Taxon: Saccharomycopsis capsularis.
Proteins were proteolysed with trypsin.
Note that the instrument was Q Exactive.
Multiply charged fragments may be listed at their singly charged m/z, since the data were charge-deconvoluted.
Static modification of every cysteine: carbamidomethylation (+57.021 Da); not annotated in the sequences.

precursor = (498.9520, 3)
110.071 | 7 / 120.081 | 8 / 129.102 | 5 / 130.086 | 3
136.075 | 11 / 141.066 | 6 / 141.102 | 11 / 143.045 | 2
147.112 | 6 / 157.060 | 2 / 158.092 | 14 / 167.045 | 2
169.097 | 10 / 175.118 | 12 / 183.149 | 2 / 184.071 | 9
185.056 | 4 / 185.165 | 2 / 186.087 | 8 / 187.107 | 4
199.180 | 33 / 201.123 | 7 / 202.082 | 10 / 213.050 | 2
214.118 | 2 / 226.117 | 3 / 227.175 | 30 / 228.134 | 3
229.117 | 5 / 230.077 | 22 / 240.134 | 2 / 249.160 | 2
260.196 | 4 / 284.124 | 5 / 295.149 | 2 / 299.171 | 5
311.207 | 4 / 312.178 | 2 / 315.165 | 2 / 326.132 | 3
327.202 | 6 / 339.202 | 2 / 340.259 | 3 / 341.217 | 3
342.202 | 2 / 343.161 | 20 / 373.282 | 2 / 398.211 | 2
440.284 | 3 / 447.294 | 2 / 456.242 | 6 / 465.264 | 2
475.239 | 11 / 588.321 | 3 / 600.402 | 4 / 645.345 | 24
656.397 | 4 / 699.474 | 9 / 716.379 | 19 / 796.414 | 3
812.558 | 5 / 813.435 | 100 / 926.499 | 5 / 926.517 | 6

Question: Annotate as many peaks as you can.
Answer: y1 at 175.118; y2 at 312.178; y3 at 475.239; y4 at 588.321; y5 at 645.345; y6 at 716.379; y7 at 813.435; y8 at 926.517; b2 at 230.077; b3 at 343.161; b4 at 456.242; y1-NH3 at 158.092; y2-NH3 at 295.149; y7-NH3 at 796.414; b2-NH3 at 213.050; b3-NH3 at 326.132; a2 at 202.082; a3 at 315.165; int(PA-CO) at 141.102; int(PA) at 169.097; int(LL-CO) at 199.180; int(DL-CO) at 201.123; int(PAG) at 226.117; int(LL) at 227.175; int(DL) at 229.117; int(LPAG) at 339.202; int(LLI) at 340.259; int(DLL) at 342.202; immonium H at 110.071; immonium Y at 136.075

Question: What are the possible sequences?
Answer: NDLLILPAGIYHR, high, 99%

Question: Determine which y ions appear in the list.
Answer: y1, y2, y3, y4, y5, y6, y7 and y8.

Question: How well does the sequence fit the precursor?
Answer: Compared with the calculated m/z (498.9524), the error amounts to -0.9 ppm.

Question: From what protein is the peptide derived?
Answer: Acireductone dioxygenase (ADI1, A0AAV5QT01, Saccharomycopsis crataegensis), residues 119 to 131.

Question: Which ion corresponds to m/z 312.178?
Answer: m/z 312.178 corresponds to y2, i.e. the last 2 residues (HR), charge 1+.